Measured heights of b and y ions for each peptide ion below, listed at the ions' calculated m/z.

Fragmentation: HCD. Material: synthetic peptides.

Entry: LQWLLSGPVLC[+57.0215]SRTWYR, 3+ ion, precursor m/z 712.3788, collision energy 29
175.119	4	y1
242.150	36	b2
428.229	14	b3
541.313	4	b4
669.343	11	y10++
697.854	24	y11++
741.370	50	y12++
797.912	59	y13++
854.454	39	y14++
947.493	100	y15++

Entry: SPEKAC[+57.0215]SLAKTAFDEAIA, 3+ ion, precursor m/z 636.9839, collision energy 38
185.092	89	b2
203.139	100	y2
314.135	69	b3
337.152	6	b6++
380.668	7	b7++
437.210	5	b8++
442.230	47	b4
513.267	69	b5
536.776	11	b10++
587.300	20	b11++
622.819	37	b12++
673.297	42	b6
696.353	24	b13++
736.351	8	y7
753.867	80	b14++
760.329	33	b7
818.388	29	b15++
853.906	11	b16++
873.413	54	b8
944.451	89	b9
1072.546	19	b10
1173.593	7	b11
1244.630	8	b12

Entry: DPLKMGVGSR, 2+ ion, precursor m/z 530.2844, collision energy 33
175.119	5	y1
213.087	19	b2
262.151	1	y2
319.172	7	y3
326.171	12	b3
367.703	18	y7++
418.241	3	y4
424.245	9	y8++
454.266	4	b4
472.771	100	y9++
475.262	39	y5
585.307	5	b5
606.303	75	y6
642.328	1	b6
734.398	48	y7
741.396	1	b7
798.418	1	b8
847.482	13	y8
885.450	1	b9
944.535	1	y9

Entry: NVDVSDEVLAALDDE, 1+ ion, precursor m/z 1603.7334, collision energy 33
214.119	37	b2
329.146	100	b3
428.214	43	b4
515.246	15	b5
562.235	9	y5
630.273	12	b6
759.316	67	b7
858.384	51	b8
971.468	27	b9
1042.505	11	b10

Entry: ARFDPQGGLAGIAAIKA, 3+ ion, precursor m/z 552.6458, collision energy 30
218.150	58	y2
237.158	1	y5++
245.624	4	b4++
293.700	6	y6++
294.150	11	b5++
322.211	1	y7++
331.234	20	y3
357.729	5	y8++
358.180	19	b6++
375.214	2	b3
386.690	30	b7++
402.271	27	y4
414.271	2	y9++
415.201	72	b8++
471.743	37	b9++
473.308	62	y5
490.241	86	b4
507.262	16	b10++
535.773	15	b11++
583.848	5	y13++
586.392	13	y6
587.294	10	b5
592.315	7	b12++
627.833	9	b13++
643.414	91	y7
663.352	4	b14++
714.451	73	y8
715.352	20	b6
772.374	12	b7
827.535	8	y9
829.395	100	b8
884.556	8	y10
941.578	25	y11
942.479	21	b9
1013.516	4	b10
1069.636	1	y12
1070.538	16	b11
1183.622	1	b12
1325.696	3	b14

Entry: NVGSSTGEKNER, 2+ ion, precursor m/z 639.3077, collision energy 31
175.119	9	y1
214.119	34	b2
271.140	8	b3
304.162	2	y2
358.172	4	b4
417.209	4	y7++
418.204	5	y3
460.725	6	y8++
504.241	6	y9++
532.752	53	y10++
546.299	9	y4
582.286	25	y11++
675.342	3	y5
732.363	19	y6
833.411	16	y7
860.411	1	b9
920.443	23	y8
1007.475	19	y9
1064.497	100	y10
1103.496	1	b11
1163.565	1	y11